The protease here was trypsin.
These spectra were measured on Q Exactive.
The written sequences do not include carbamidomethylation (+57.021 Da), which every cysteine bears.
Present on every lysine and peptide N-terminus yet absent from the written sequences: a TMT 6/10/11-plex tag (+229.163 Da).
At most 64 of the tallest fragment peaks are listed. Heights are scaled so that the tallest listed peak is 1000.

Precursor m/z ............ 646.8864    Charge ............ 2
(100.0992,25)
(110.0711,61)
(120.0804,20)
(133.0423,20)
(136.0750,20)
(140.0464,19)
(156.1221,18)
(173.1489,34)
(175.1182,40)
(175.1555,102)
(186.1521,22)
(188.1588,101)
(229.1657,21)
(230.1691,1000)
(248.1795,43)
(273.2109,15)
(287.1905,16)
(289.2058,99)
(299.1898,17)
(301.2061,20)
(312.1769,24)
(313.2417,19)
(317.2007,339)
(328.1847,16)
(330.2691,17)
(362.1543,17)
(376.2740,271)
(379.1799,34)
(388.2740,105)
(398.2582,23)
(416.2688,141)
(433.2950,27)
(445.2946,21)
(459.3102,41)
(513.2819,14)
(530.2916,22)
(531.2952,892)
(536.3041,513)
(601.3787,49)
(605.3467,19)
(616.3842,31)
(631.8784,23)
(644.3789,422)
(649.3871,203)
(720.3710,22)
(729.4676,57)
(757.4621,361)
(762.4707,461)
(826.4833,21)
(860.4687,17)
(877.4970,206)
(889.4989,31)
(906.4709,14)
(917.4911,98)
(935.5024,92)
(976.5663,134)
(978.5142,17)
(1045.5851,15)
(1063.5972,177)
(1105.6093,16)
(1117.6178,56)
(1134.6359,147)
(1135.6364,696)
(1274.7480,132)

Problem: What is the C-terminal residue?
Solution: K, that is, lysine.

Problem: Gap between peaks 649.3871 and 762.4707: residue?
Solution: Observed difference: 113.0836. Matching residue: leucine or isoleucine (L/I). Residue mass: 113.0841.

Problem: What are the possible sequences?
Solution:
1. SVDLICK, 99%

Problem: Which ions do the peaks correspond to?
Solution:
376.2740,y1
536.3041,y2
649.3871,y3
762.4707,y4
877.4970,y5
976.5663,y6
317.2007,b1
416.2688,b2
531.2952,b3
644.3789,b4
757.4621,b5
917.4911,b6
860.4687,y5-NH3
398.2582,b2-H2O
513.2819,b3-H2O
289.2058,a1
388.2740,a2
616.3842,a4
729.4676,a5
889.4989,a6
328.1847,int VDL
133.0423,Imm-C(cam)
230.1691,cleaved tag

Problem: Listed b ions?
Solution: b1, b2, b3, b4, b5 and b6.

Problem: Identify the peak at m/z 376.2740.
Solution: m/z 376.2740 is y1: the last residue (K), charge 1+.

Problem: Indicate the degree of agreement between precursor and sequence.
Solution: theoretical_mz=646.8861; error=+0.5 ppm.